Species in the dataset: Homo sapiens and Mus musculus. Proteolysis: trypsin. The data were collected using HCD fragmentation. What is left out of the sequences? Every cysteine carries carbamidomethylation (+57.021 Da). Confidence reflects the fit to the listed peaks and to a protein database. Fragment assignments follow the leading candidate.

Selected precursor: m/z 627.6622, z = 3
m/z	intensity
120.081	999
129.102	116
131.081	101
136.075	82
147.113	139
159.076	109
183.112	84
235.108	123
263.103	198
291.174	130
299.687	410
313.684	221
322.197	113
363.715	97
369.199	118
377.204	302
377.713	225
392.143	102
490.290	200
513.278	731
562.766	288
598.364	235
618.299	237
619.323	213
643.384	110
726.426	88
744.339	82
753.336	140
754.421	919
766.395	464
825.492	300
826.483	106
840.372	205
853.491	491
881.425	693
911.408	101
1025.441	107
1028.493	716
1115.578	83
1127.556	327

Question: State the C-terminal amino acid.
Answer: Lysine (K).

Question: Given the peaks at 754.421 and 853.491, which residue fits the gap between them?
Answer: The match is valine (V): gap 99.070, residue mass 99.068.

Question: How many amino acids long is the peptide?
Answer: 15 amino acid residues.

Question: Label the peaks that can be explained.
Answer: 147.11: y1 | 377.20: y3 | 490.29: y4 | 619.32: y5 | 766.40: y6 | 881.43: y7 | 1028.49: y8 | 1127.56: y9 | 513.28: b4 | 313.68: b5^2 | 754.42: b6 | 377.71: b6^2 | 853.49: b7 | 1115.58: b9 | 129.10: y1-H2O | 369.20: b6-NH3^2 | 726.43: a6 | 825.49: a7 | 235.11: FD-CO internal | 263.10: FD internal | 392.14: DFE internal | 120.08: immonium F

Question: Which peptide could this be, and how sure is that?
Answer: IRENIQVFDFELTEK [near certain, 99%]
Probable co-eluting peptide: SAEDLDLLNASFQDESK, charge 3, m/z 627.96; its peaks: 159.08: b2 | 744.34: b7 | 753.34: y6 | 840.37: y7 | 911.41: y8